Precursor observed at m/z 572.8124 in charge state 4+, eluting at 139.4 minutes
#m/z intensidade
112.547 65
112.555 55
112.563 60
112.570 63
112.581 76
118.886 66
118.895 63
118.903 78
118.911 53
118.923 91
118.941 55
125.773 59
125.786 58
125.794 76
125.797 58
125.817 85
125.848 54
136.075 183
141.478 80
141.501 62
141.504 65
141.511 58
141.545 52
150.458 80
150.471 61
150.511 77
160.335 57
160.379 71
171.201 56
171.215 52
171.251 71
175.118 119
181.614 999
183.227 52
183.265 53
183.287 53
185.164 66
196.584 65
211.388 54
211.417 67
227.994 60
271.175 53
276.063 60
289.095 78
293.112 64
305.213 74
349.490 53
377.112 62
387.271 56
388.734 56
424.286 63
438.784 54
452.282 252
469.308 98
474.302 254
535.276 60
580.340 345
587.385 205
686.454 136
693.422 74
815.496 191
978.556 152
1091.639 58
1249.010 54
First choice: [TMTpro]-FQLTDC[Carbamidomethyl]QIYEVLSVIR
Conf.: 0.99
Mods: a TMTpro tag on the N-terminus and carbamidomethylation on C6; Theoretical neutral mass: 2287.2207 Da; Intensity explained: 36%; Cleavages seen: 11 of 15; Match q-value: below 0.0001; Protein match: Dihydropyrimidinase-related protein 2 (DPYSL2, Q16555); Protein positions: 174-189; Species: Homo sapiens; Order not shown by the fragments: T4-Q7, V14-I15
Assignments: Imm-Y 136.075; y1 175.118; y2-NH3 271.175; intact tag 305.213; internal TDC[Carbamidomethyl] 377.112; y3 387.271; a1 424.286; b1 452.282; y4 474.302; b2 580.340; y5 587.385; y6 686.454; b3 693.422; y7 815.496; y8 978.556; y9 1091.639

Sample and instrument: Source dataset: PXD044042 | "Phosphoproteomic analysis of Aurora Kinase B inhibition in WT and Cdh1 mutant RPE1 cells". Taxon: Homo sapiens. Protein digestion was performed with trypsin. Instrument: Orbitrap Eclipse (fragmentation by HCD).